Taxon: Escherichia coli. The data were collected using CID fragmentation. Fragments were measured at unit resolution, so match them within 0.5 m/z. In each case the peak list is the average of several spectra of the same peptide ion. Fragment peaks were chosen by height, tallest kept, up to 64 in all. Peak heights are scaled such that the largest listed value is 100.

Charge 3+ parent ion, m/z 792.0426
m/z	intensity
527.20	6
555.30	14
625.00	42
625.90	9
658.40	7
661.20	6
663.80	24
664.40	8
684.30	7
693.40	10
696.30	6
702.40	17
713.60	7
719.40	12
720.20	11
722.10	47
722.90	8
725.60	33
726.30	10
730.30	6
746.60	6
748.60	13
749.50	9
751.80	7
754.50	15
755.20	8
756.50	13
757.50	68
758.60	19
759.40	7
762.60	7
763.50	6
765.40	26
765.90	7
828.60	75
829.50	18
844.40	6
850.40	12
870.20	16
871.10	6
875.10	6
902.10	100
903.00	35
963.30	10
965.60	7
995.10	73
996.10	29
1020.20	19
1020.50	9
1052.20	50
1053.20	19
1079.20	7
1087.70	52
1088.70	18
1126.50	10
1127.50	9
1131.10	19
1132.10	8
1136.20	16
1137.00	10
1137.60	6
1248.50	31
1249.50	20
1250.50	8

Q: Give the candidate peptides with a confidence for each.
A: LSANWM(+15.99)AAAGHPGEDAGLYEAVK (prob. 99%)

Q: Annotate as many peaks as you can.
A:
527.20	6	unknown
555.30	14	unknown
625.00	42	y12^2
625.90	9	unknown
658.40	7	unknown
661.20	6	unknown
663.80	24	y19^3
664.40	8	unknown
684.30	7	y13-H2O^2
693.40	10	y13^2
696.30	6	unknown
702.40	17	unknown
713.60	7	unknown
719.40	12	b6
720.20	11	unknown
722.10	47	y14^2
722.90	8	unknown
725.60	33	y21^3
726.30	10	unknown
730.30	6	unknown
746.60	6	unknown
748.60	13	unknown
749.50	9	unknown
751.80	7	unknown
754.50	15	unknown
755.20	8	unknown
756.50	13	unknown
757.50	68	y15^2
758.60	19	unknown
759.40	7	unknown
762.60	7	unknown
763.50	6	unknown
765.40	26	unknown
765.90	7	unknown
828.60	75	y17^2
829.50	18	unknown
844.40	6	b8-NH3
850.40	12	y8
870.20	16	unknown
871.10	6	unknown
875.10	6	unknown
902.10	100	y18^2
903.00	35	unknown
963.30	10	unknown
965.60	7	y9
995.10	73	y19^2
996.10	29	unknown
1020.20	19	unknown
1020.50	9	b20-H2O^2
1052.20	50	y20^2
1053.20	19	unknown
1079.20	7	unknown
1087.70	52	y21^2
1088.70	18	unknown
1126.50	10	b11
1127.50	9	unknown
1131.10	19	y22^2
1132.10	8	unknown
1136.20	16	unknown
1137.00	10	unknown
1137.60	6	unknown
1248.50	31	y12
1249.50	20	y12 13C
1250.50	8	unknown

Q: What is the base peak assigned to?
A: Peak at m/z 902.10, assigned y18^2: the last 18 residues (MAAAGHPGEDAGLYEAVK), charge 2+.

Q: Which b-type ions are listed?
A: b6 and b11.

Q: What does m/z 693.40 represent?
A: For m/z 693.40, the assignment is y13^2: the last 13 residues (HPGEDAGLYEAVK), charge 2+.